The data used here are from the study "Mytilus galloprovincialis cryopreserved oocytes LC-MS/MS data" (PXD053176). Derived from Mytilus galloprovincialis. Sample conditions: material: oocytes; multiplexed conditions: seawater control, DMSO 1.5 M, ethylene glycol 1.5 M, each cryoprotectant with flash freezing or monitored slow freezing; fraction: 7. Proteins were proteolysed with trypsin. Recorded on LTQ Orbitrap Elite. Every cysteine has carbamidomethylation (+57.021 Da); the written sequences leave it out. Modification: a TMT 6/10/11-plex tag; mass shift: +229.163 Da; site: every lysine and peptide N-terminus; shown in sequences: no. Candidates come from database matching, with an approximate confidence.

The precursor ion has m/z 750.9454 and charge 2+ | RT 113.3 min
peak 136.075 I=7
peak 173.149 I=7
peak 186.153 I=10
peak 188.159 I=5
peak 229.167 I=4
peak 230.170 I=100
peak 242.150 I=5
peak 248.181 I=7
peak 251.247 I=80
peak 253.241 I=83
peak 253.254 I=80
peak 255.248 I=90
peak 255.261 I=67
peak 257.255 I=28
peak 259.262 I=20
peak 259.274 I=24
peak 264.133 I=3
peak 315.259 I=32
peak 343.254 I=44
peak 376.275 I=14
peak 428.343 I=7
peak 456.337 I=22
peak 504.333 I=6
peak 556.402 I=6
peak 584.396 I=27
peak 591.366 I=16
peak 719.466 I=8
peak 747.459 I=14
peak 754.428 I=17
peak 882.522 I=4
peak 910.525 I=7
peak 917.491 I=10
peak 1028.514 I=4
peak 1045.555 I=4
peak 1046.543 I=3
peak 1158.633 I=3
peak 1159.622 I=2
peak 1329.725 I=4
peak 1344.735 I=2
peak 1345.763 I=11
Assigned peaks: 376.28 = y1+, 504.33 = y2+, 591.37 = y3+, 754.43 = y4+, 917.49 = y5+, 1045.56 = y6+, 1158.63 = y7+, 343.25 = b1+, 456.34 = b2+, 584.40 = b3+, 747.46 = b4+, 910.53 = b5+, 1028.51 = y6-NH3+, 315.26 = a1+, 428.34 = a2+, 556.40 = a3+, 719.47 = a4+, 882.52 = a5+, 136.08 = Y immonium, 230.17 = whole tag
Candidate sequences:
* LIQYYSQK: very strong
Intensity explained: 40%; Bonds covered: 7 of 7; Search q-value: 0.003; Source protein: C-type lectin domain-containing protein (MGAL_10B036601, A0A8B6CIV9); Taxon: Mytilus galloprovincialis; Cleavage: one end was not made by the enzyme; Order not fixed by the main ion series: none